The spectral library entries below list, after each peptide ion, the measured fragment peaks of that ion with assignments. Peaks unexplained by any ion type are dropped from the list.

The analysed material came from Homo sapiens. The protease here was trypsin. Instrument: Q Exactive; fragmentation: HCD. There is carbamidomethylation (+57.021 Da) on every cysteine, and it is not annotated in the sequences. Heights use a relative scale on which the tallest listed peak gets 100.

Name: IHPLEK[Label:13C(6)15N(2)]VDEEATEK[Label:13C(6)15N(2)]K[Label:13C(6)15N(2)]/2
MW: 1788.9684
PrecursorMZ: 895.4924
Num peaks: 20
110.07 46 H immonium
137.12 41 y1-H2O+
155.13 10 y1+
223.15 22 a2+
251.15 100 b2+
291.24 6 y2+
340.19 11 internal-PLE
420.28 5 y3+
476.30 5 internal-PLEK[Label:13C(6)15N(2)]
575.37 5 internal-PLEK[Label:13C(6)15N(2)]V
721.91 14 y12++
761.42 5 y13-H2O++
770.42 70 y13++
829.94 10 y14-H2O++
838.95 5 y14++
850.46 17 y7+
965.47 14 y8+
1200.64 5 y10+
1329.68 6 y11+
1539.83 56 y13+
How sure: 99%

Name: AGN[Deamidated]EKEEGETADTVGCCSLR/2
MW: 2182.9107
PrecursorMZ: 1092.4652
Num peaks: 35
175.12 53 y1+
217.08 35 internal-DT
240.13 34 internal-EK-H2O
258.14 12 internal-EK
288.20 9 y2+
345.14 9 a4+
369.18 13 internal-EKE-H2O
373.13 27 b4+
375.23 13 y3+
387.19 23 internal-EKE
501.23 15 b5+
535.27 18 y4+
612.26 25 b6-H2O+
630.27 39 b6+
695.30 17 y5+
752.32 100 y6+
759.31 28 b7+
816.33 9 b8+
851.38 29 y7+
906.40 33 y16++
945.38 16 b9+
952.43 83 y8+
961.91 14 y17-H2O++
970.92 41 y17++
1028.43 23 y18++
1067.46 50 y9+
1083.45 20 precursor-H2O++
1138.50 40 y10+
1232.48 14 b12+
1239.55 61 y11+
1368.57 14 y12+
1425.61 73 y13+
1536.62 13 y14-H2O+
1554.65 38 y14+
1683.70 35 y15+
How sure: 98%